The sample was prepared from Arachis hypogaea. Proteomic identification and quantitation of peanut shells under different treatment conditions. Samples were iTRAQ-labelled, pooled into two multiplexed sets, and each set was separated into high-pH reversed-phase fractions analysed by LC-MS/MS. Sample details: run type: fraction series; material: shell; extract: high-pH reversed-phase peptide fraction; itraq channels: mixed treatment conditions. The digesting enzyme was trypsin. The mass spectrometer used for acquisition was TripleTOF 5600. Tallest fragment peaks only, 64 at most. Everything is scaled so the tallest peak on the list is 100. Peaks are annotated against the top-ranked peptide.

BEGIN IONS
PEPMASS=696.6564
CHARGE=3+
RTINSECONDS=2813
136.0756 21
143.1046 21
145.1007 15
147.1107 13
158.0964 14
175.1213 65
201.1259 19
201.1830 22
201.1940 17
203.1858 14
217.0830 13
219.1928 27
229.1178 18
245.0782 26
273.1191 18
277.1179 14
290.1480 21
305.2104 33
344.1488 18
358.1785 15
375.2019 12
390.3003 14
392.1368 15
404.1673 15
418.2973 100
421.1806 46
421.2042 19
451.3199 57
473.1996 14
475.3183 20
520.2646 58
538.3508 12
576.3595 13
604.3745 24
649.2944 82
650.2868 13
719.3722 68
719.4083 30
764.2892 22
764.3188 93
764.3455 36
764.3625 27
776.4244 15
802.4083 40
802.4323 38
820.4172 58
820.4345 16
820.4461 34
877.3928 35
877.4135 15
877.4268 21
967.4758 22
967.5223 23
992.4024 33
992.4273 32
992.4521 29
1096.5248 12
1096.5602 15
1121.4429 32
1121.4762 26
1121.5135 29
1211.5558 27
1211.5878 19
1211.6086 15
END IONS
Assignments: y1 (175.1213), y2 (290.1480), y3 (421.1806), y4 (520.2646), y5 (649.2944), y6 (764.3188), y7 (877.4135), y8 (992.4273), y9 (1121.4762), b1 (418.2973), b2 (475.3183), b5 (820.4345), b6 (967.5223), b7 (1096.5602), b8 (1211.5878), y2-NH3 (273.1191), y3-NH3 (404.1673), b5-H2O (802.4323), a1 (390.3003), a3 (576.3595), internal-DT (217.0830), internal-DL (229.1178), internal-ED (245.0782), internal-FE (277.1179), tag ion (305.2104)
Candidate: (itraq8)-IGEDTFEDLDEVMDR (99%)
PTMs: an iTRAQ 8-plex tag on the N-terminus
Theoretical neutral mass: 2086.9672 Da
Mass error: -9.5 ppm
Share of listed intensity explained: 46%
Cleavages seen: 12 of 14
Observed mass: 2086.947 Da